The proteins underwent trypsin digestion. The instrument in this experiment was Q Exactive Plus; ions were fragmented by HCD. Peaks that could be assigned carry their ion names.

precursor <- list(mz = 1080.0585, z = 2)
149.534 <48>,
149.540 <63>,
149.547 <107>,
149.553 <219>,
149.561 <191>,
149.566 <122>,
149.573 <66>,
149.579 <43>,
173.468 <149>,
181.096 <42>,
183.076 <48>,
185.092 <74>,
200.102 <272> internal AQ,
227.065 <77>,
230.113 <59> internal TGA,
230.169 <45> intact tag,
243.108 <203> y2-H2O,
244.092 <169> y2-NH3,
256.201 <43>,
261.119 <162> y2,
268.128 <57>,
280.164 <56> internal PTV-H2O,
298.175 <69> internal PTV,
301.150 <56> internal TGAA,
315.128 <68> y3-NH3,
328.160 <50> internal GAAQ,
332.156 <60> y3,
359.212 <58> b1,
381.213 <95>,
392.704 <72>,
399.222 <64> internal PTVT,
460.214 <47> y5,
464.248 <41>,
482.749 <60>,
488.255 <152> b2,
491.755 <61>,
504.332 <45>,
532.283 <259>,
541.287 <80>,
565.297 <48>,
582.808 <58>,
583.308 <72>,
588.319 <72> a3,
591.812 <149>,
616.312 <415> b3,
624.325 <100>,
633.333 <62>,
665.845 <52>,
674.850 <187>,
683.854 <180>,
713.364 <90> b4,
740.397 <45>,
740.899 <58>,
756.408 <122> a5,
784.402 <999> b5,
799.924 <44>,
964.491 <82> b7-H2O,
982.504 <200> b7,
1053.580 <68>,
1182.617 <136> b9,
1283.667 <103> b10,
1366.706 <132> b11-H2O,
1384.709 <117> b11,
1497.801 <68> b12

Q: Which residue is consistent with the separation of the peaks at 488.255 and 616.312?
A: The gap is 128.057, which matches glutamine (Q), residue mass 128.059.

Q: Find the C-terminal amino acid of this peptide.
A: N, asparagine.

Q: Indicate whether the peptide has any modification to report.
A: Yes, the following: a TMT 6/10/11-plex tag on the N-terminus.

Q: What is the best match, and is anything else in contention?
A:
#1 (tmt)-EEQPAPTVTTTITTGAAQN 0.90